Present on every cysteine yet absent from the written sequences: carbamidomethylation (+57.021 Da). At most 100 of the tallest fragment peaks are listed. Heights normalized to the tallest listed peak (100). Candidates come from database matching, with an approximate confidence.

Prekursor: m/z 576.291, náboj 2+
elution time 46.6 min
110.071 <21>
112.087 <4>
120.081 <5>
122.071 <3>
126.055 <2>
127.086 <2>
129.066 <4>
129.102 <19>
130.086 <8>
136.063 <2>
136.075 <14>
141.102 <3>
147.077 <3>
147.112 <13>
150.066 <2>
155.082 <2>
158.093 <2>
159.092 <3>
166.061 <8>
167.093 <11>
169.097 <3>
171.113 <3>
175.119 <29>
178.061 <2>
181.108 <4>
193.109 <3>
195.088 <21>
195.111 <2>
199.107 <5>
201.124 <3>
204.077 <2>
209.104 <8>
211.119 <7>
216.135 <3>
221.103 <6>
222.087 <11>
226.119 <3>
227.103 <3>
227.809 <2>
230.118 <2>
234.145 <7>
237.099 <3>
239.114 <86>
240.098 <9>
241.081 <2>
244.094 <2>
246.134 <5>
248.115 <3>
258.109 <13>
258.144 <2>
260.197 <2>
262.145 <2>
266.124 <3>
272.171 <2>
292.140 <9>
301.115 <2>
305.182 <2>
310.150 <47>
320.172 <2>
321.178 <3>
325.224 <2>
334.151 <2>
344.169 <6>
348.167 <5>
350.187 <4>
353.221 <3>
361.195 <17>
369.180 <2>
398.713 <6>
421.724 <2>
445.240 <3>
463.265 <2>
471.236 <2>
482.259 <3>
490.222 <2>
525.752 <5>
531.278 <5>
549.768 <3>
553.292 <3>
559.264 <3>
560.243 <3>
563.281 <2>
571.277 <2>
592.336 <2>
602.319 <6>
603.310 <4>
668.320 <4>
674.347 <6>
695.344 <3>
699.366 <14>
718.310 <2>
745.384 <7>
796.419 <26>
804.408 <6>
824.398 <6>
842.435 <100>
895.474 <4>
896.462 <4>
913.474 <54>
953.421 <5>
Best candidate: THAPAALEADR
Match probability: 99%
PTMs: none | Molecular formula: C48H78N16O17 | Bond coverage: 7 of 10 | Protein match: Activator of 90 kDa heat shock protein ATPase homolog 1 (Ahsa1, Q8BK64) | Stretches of unproven order: T1-H2, E8-D10
Peak identities: imm. H at 110.07; imm. R-NH3 at 112.09; int AP-CO at 141.10; y1-NH3 at 158.09; int AP at 169.10; y1 at 175.12; int HA-CO at 181.11; int HA at 209.10; a2 at 211.12; b2-H2O at 221.10; b2 at 239.11; b3-H2O at 292.14; b3 at 310.15; int PAAL at 353.22; y8++ at 421.72; int PAALE at 482.26; y4 at 490.22; y5 at 603.31; y6 at 674.35; y7 at 745.38; y8 at 842.44; y9 at 913.47

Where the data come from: Sampled organism(s): Mus musculus. Protein digestion was performed with trypsin. These are HCD spectra acquired on Orbitrap Exploris 480.